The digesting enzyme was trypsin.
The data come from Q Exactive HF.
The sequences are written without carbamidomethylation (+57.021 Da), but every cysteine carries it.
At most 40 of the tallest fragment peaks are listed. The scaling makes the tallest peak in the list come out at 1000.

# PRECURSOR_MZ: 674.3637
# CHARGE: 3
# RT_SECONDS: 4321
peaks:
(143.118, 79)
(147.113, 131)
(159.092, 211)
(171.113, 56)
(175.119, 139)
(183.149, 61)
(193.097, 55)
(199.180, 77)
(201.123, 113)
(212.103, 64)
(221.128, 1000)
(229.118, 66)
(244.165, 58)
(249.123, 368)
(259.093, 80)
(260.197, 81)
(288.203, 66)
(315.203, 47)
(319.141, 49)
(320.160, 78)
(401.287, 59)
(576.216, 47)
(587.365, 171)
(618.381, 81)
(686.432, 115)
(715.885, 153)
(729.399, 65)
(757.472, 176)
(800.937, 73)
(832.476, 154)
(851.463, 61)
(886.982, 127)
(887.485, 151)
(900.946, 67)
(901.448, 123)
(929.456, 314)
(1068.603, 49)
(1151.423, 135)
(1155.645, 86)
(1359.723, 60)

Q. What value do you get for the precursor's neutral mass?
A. 2020.069 Da, i.e. (m/z − 1.00728) × 3.

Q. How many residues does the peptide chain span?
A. 20 residues long.

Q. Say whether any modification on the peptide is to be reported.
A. No reportable modification.

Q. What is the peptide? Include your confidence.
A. {"TFATGIAGFSHVVDSISAIK": 0.99}

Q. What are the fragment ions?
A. 143.118 internal GI-CO | 147.113 y1 | 171.113 internal GI | 201.123 y4-NH3^2 | 221.128 a2 | 249.123 b2 | 260.197 y2 | 320.160 b3 | 618.381 y6 | 715.885 y14^2 | 800.937 y16^2 | 832.476 y8 | 851.463 y17^2 | 886.982 y18^2 | 887.485 y18^2 iso1 | 1068.603 y10 | 1155.645 y11 | 1359.723 y13

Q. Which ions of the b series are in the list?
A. b2 and b3.

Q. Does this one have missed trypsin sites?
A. There are none.